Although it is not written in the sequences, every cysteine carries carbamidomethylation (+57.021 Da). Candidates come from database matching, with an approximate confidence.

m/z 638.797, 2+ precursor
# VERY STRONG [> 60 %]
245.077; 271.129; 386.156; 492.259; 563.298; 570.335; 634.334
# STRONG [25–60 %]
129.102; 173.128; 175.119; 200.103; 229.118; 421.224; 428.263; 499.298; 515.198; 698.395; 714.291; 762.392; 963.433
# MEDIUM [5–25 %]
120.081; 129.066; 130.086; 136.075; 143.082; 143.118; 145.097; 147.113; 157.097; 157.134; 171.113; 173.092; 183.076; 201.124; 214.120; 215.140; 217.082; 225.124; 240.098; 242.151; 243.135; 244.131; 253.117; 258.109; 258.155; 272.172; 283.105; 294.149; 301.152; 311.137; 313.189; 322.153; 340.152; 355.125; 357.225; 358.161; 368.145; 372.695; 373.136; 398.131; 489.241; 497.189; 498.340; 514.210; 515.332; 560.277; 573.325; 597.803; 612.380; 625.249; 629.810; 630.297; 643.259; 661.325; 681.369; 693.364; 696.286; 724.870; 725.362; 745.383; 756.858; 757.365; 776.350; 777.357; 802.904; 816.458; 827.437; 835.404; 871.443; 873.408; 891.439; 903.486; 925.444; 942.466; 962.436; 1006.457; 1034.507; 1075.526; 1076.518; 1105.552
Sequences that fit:
1. [Formyl]-ELDEQAAAVM[Oxidation]R 70%
Precursor neutral mass: 1275.579 Da
Fragment ions:
  143.082 internal AA
  143.118 internal AV-CO
  171.113 internal AV
  175.119 y1
  200.103 internal QA
  201.124 internal LD-CO
  214.120 internal AAA
  217.082 internal DE-CO
  229.118 internal LD
  240.098 internal EQ-H2O
  242.151 internal AAV
  243.135 a2
  245.077 internal DE
  253.117 b2-H2O
  258.109 internal EQ
  258.155 y2-CH4SO
  271.129 b2
  313.189 internal AAAV
  322.153 y2
  355.125 internal DEQ-H2O
  357.225 y3-CH4SO
  358.161 a3
  368.145 b3-H2O
  373.136 internal DEQ
  386.156 b3
  421.224 y3
  428.263 y4-CH4SO
  492.259 y4
  497.189 b4-H2O
  499.298 y5-CH4SO
  515.198 b4
  560.277 y10++
  563.298 y5
  570.335 y6-CH4SO
  625.249 b5-H2O
  634.334 y6
  643.259 b5
  696.286 b6-H2O
  698.395 y7-CH4SO
  714.291 b6
  762.392 y7
  827.437 y8-CH4SO
  891.439 y8
  942.466 y9-CH4SO
  1006.457 y9

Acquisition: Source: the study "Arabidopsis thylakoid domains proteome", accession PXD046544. Origin (species): Arabidopsis thaliana. Sample details: strain: Col-0; genotype: wild type; material: thylakoid stroma lamellae fraction. Protein digestion was performed with trypsin. The instrument in this experiment was Q Exactive; ions were fragmented by HCD.